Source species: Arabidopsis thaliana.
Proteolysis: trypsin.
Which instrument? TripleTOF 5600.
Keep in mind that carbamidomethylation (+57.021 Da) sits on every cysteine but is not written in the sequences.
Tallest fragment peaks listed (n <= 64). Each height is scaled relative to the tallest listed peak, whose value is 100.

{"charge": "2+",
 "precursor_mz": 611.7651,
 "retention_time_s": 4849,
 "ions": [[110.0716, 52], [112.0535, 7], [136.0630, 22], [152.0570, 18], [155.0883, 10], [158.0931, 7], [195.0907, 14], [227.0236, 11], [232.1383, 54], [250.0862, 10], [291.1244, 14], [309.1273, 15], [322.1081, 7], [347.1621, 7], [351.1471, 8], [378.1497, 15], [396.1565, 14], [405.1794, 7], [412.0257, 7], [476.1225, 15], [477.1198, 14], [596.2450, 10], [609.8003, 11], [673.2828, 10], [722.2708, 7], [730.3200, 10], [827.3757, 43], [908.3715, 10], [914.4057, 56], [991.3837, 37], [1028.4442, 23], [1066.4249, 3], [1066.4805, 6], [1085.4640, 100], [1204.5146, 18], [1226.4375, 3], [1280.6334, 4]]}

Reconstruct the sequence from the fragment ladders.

For precursor m/z 611.7651 and charge 2+: neutral mass 1221.516 Da.

y series, reading in from the C-terminus, initial value water plus a proton (19.018):
y2 232.1383: +213.1205 = a gap that fits G + R, or N + V (order open)
y3 347.1621: +115.0238 = D
y5 673.2828: +326.1207 = a mass that would fit Y + Y
y6 730.3200: +57.0372 = G
y7 827.3757: +97.0557 = P
y8 914.4057: +87.0300 = S
y9 1028.4442: +114.0385 = N
y10 1085.4640: +57.0198 = G
Intact peptide (MH+) less the final y ion: 137.06 = H

b-ion series, N-terminus onward, starting at 1.007 (a proton):
b2 195.0907: +194.0834 = a gap that fits G + H (order open)
b3 309.1273: +114.0366 = N
b4 396.1565: +87.0292 = S
b? 991.3837: +595.2272 = a gap, left open
Remainder from the last b ion to MH+ minus water: 213.13 = a gap that fits G + R, or N + V (order open)

Combined: HGNSPG[326.1207]D[213.1205]. These steps give only the mass of each gap.

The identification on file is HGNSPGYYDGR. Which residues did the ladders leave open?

YY weighs 326.127, for the gap of 326.1207.
GR weighs 213.123, for the gap of 213.1205.
Peptide mass: 1221.516 Da (calculated).

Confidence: confident, 99%
Interpreted peaks:
y2: 232.1383
y3: 347.1621
y5: 673.2828
y6: 730.3200
y7: 827.3757
y8: 914.4057
y9: 1028.4442
y10: 1085.4640
b2: 195.0907
b3: 309.1273
b4: 396.1565
b9: 991.3837
y1-NH3: 158.0931
y7-H2O++: 405.1794
b3-H2O: 291.1244
b4-H2O: 378.1497
imm(H): 110.0716